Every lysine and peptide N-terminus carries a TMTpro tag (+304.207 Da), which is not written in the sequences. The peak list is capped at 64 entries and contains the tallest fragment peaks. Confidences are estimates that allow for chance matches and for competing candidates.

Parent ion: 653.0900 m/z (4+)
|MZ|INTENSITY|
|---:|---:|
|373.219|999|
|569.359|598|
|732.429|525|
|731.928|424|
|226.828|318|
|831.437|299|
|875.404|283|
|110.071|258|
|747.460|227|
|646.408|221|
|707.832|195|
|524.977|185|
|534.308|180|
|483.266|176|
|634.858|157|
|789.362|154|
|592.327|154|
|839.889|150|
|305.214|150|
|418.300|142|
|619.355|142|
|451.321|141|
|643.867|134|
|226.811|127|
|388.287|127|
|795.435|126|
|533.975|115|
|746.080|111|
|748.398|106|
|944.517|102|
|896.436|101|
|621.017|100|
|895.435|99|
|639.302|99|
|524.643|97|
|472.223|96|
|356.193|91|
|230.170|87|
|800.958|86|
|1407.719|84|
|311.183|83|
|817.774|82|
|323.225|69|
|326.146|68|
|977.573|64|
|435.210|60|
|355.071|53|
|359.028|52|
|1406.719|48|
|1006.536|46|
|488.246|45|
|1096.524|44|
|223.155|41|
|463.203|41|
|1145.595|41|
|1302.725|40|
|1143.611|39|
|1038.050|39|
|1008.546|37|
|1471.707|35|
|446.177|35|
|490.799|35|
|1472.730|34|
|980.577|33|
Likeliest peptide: ILDTLATYHEQHRDEPGPGR
Confidence in the match: 99%
Theoretical neutral mass: 2608.3319 Da | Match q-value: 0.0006
Identified fragments:
  110.071 imm. H
  305.214 intact tag
  311.183 y3-H2O
  418.300 b1
  472.223 y12+++
  483.266 y5
  639.302 y11++
  646.408 b3
  707.832 y12++
  747.460 b4
  789.362 y13++
  839.889 y14++
  875.404 y15++
  1096.524 y19++
Probably co-isolated: SAELKPGGNHIM(+15.99)LFDPTR [z=4] - y3 373.219, y4 488.246, b3 592.327, y6 748.398, y7 895.435

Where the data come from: The digestion used trypsin. Run on Orbitrap Fusion Lumos.